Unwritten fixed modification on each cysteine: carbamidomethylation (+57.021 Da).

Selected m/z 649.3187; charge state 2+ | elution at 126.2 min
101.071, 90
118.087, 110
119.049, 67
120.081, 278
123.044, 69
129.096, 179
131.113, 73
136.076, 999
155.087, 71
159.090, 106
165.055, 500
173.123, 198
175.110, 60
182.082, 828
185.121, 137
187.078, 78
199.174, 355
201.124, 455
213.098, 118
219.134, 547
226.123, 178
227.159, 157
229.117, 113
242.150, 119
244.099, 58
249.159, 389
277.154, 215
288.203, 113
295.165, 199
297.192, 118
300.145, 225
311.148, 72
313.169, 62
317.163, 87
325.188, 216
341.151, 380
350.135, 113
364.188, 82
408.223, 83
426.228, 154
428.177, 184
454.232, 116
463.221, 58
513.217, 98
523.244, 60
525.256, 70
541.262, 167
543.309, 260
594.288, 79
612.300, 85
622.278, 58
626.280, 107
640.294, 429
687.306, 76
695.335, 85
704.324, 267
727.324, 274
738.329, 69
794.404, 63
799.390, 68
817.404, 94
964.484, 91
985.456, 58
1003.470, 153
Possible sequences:
1. YISPDQLADLY (high, 99%)
Precursor mass error: -0.7 ppm; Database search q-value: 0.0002; Protein: Alpha-enolase (ENO1, P06733); Taxon: Homo sapiens; Neutral mass: 1296.623 Da; Cleavage: one end was not made by the enzyme; Residues whose order the peaks leave open: Y1-I2, P4-Q6, A8-D9
Ions assigned: {"136.076": "imm Y", "182.082": "y1", "640.294": "int. PDQLAD", "249.159": "a2", "704.324": "b6", "277.154": "b2", "295.165": "y2", "428.177": "int. SPDQ", "1003.470": "b9", "454.232": "int. PDQL", "817.404": "b7", "101.071": "imm Q", "364.188": "b3", "687.306": "b6-17", "799.390": "b7-18", "463.221": "y4-18", "985.456": "b9-18"}

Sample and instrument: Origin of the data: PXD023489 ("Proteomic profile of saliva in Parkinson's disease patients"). The biological source of the sample is Homo sapiens. Sample conditions: material: saliva. Proteins were proteolysed with trypsin. MS/MS acquired on Q Exactive.